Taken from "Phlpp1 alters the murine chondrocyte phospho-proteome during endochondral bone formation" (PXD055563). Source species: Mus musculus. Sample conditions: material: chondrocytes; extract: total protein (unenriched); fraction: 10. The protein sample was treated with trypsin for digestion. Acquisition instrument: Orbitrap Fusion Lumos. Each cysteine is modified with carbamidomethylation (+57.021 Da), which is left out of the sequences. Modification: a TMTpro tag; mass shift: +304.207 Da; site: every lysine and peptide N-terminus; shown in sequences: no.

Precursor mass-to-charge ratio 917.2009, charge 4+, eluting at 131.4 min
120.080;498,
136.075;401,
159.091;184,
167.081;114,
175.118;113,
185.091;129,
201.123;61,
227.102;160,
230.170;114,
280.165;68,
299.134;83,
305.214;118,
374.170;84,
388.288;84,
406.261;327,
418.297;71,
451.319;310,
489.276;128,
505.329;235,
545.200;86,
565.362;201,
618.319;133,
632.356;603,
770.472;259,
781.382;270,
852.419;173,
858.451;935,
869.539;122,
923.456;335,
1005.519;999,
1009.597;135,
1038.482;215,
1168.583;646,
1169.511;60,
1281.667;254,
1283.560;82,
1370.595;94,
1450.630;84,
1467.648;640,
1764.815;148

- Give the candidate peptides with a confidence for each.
  TPEPEFYLISSFWPSLPSNMDAAYEVTNR, probability 0.99

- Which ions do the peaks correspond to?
  1005.52  b6
858.45  b5
1168.58  b7
1467.65  y13
632.36  b3
120.08  F immonium
136.08  Y immonium
923.46  y8
406.26  b1
781.38  y6
1281.67  b8
1038.48  y9
159.09  W immonium
852.42  y7
227.10  internal-PE
1764.82  y16
618.32  y5
185.09  internal-PS
489.28  y4
305.21  intact tag
167.08  internal-PS-H2O
175.12  y1
1370.60  y12
545.20  internal-PSNMD
374.17  internal-PEF
1450.63  y13-NH3
299.13  internal-PSN
1283.56  y11
201.12  internal-IS

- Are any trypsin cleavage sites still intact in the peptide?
  No missed sites.

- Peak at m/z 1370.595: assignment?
  The peak at m/z 1370.595 is assigned to y12, which represents the last 12 residues (SNMDAAYEVTNR), charge 1+.